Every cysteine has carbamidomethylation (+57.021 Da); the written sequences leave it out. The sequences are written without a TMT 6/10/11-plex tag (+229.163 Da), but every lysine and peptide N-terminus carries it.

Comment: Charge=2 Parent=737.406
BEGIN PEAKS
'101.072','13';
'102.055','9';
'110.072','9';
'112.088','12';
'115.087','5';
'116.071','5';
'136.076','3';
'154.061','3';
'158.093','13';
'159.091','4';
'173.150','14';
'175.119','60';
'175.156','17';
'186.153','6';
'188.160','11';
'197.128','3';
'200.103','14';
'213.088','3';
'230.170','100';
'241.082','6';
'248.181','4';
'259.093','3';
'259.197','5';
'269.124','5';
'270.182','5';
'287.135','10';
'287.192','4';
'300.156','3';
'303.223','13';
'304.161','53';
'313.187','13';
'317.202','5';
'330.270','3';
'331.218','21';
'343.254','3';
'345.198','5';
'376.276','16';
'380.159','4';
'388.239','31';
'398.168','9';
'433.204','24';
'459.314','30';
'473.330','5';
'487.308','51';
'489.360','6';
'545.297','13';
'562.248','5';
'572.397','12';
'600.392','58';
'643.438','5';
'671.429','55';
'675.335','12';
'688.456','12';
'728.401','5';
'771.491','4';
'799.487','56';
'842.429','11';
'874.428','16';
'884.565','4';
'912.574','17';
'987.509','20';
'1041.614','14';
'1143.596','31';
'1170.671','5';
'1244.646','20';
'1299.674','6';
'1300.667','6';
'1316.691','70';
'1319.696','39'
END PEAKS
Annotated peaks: 101.07 (immonium Q), 102.06 (immonium E), 112.09 (immonium R-NH3), 158.09 (y1-NH3), 175.12 (y1), 200.10 (internal AQ), 230.17 (cleaved tag), 241.08 (internal EE-H2O), 259.09 (internal EE), 270.18 (internal GVL), 287.14 (y2-NH3), 303.22 (a1), 304.16 (y2), 313.19 (internal LAQ), 331.22 (b1), 388.24 (b2), 433.20 (y3), 459.31 (a3), 487.31 (b3), 562.25 (y4), 572.40 (a4), 600.39 (b4), 643.44 (a5), 671.43 (b5), 675.34 (y5), 728.40 (prec-H2O(2+)), 771.49 (a6), 799.49 (b6), 874.43 (y7), 912.57 (b7), 987.51 (y8), 1041.61 (b8), 1143.60 (y10)
Leading candidate: TGVLAQLEEER, firm, 99%
Formula: C60[13C]4H109N16[15N]O22 | Monoisotopic mass: 1472.8038 Da | Share of listed intensity explained: 70% | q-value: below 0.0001 | Measured neutral mass: 1472.797 Da

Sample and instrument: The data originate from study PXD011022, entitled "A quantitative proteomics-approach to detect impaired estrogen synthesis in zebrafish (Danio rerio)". Sample: Danio rerio. Sample conditions: material: testis; time: 21 days exposure. The peptides come from proteins digested with trypsin. The mass spectrometer was Q Exactive.